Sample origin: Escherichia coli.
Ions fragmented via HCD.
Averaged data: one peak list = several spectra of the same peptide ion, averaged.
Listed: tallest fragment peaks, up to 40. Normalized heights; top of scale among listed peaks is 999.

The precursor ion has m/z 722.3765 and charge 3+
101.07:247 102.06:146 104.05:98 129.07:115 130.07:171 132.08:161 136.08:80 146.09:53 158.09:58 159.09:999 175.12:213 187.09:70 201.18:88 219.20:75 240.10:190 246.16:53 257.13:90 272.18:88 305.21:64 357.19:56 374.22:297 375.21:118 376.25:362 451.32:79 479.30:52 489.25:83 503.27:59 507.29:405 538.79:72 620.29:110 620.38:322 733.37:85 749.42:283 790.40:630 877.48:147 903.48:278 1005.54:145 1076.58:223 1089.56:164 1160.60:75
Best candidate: (+304.21)-AMLEQQAWIGLMDQAR - 99%
Molecular formula: C87[13C]7H153N26[15N]O27S2
Peak annotations: imm(Q) 101.07; imm(E) 102.06; imm(M) 104.05; y(1)-NH3+ 158.09; imm(W) 159.09; y(1)+ 175.12; y(2)+ 246.16; int(QQ) 257.13; intact tag 305.21; y(3)-NH3+ 357.19; y(3)+ 374.22; y(3)+ isotope 375.21; b(1)+ 376.25; a(2)+ 479.30; y(4)+ 489.25; b(2)+ 507.29; y(5)+ 620.29; b(3)+ 620.38; y(6)+ 733.37; b(4)+ 749.42; y(7)+ 790.40; b(5)+ 877.48; y(8)+ 903.48; b(6)+ 1005.54; b(7)+ 1076.58; y(9)+ 1089.56; y(10)+ 1160.60